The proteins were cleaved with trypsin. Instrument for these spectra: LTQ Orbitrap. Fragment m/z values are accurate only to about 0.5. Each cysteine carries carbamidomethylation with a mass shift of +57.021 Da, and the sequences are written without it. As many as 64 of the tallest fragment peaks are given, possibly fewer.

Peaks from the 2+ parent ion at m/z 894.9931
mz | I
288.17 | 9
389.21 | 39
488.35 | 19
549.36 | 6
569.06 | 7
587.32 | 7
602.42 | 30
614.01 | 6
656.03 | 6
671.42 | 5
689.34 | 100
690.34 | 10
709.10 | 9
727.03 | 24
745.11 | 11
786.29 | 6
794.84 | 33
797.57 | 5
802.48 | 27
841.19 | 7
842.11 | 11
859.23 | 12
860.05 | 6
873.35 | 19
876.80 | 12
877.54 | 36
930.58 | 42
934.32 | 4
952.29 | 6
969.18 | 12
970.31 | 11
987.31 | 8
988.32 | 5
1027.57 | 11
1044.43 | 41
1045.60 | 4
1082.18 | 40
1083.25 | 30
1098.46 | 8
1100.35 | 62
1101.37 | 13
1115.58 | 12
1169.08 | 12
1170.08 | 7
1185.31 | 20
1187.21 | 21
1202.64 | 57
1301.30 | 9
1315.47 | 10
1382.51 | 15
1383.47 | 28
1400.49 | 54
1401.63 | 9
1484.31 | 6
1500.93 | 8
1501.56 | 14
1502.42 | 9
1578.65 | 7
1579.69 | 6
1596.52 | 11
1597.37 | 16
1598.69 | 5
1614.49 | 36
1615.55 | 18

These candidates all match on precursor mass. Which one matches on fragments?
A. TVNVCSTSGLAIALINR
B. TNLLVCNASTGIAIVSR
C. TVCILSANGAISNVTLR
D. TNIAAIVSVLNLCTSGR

C fits best.

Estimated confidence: 99%
Peak annotations: 288.17 is y2 | 389.21 is y3 | 488.35 is y4 | 549.36 is y11-H2O²⁺ | 569.06 is b5-H2O | 587.32 is b5 | 602.42 is y5 | 671.42 is y6-H2O | 689.34 is y6 | 690.34 is y6 isotope | 745.11 is b7 | 794.84 is y15²⁺ | 802.48 is y7 | 841.19 is b8-H2O | 859.23 is b8 | 860.05 is b8 isotope | 873.35 is y8 | 930.58 is y9 | 987.31 is b10 | 988.32 is b10 isotope | 1027.57 is y10-NH3 | 1044.43 is y10 | 1045.60 is y10 isotope | 1098.46 is y11-NH3 | 1100.35 is b11 | 1101.37 is b11 isotope | 1115.58 is y11 | 1202.64 is y12 | 1315.47 is y13 | 1382.51 is b14-H2O | 1383.47 is b14-NH3 | 1400.49 is b14 | 1401.63 is b14 isotope | 1501.56 is b15 | 1502.42 is b15 isotope | 1614.49 is b16 | 1615.55 is b16 isotope